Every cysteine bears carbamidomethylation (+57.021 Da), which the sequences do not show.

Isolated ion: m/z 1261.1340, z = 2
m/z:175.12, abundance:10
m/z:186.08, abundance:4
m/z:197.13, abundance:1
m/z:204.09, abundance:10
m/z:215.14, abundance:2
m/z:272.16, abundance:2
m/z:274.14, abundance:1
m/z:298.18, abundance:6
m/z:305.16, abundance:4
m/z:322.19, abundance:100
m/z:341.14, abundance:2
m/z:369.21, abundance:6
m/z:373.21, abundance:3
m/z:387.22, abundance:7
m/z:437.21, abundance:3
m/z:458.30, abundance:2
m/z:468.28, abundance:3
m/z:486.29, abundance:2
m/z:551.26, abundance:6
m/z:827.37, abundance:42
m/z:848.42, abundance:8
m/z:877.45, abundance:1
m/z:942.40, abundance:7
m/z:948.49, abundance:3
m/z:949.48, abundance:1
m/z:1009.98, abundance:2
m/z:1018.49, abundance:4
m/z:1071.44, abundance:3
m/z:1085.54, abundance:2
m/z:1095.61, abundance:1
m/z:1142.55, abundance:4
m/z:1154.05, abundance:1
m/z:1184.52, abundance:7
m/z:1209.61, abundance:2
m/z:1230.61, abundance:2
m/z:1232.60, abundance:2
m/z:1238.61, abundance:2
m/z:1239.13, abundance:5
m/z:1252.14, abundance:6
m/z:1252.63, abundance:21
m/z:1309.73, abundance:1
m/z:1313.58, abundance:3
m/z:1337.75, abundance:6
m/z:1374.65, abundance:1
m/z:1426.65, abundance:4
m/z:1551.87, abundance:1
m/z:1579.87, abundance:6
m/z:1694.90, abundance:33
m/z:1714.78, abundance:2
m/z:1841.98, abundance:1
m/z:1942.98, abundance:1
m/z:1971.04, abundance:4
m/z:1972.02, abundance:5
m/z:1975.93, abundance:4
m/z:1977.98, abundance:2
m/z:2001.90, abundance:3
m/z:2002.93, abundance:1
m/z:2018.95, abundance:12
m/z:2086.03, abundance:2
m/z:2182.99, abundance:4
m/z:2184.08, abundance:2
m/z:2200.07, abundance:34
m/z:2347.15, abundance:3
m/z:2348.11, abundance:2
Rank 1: LTTAVPNELRIELEDFENDFR
Probability: 99%
Modifications: none
Chemical formula: C111H173N29O38
Calculated mass: 2520.2496 Da
Bonds covered: 15 of 20
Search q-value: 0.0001
Protein: Fibrinogen C-terminal domain-containing protein (DPMN_008971, A0A9D4RXT6)
Location: 228-248
Organism: Dreissena polymorpha
Precursor neutral mass: 2520.253 Da
Peak identities: y2 322.19, y6 827.37, b19 2200.07, b15 1694.90, parent-NH3^2 1252.63, y16-NH3 2018.95, y1 175.12, y13^2 848.42, y7 942.40, y9 1184.52, b4 387.22, y4 551.26, parent-H2O^2 1252.14, b12 1337.75, b14 1579.87, b4-H2O 369.21, b3-H2O 298.18, b17 isotope 1972.02, y16^2 1018.49, y11 1426.65, b17 1971.04, y2-NH3 305.16, y3 437.21, y8 1071.44, b5-H2O 468.28, y10 1313.58, TTAV internal 373.21, b20 2347.15, PNE internal 341.14, TAV internal 272.16, b5 486.29, a5 458.30, y16-NH3^2 1009.98, b2 215.14, b10 1095.61, a14 1551.87, b16 1841.98, y19^2 1154.05, b2-H2O 197.13, TTA internal 274.14

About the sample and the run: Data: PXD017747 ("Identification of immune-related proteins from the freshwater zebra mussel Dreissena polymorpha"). Sample from Dreissena polymorpha. Proteolysis: trypsin. These spectra were measured on Q Exactive HF.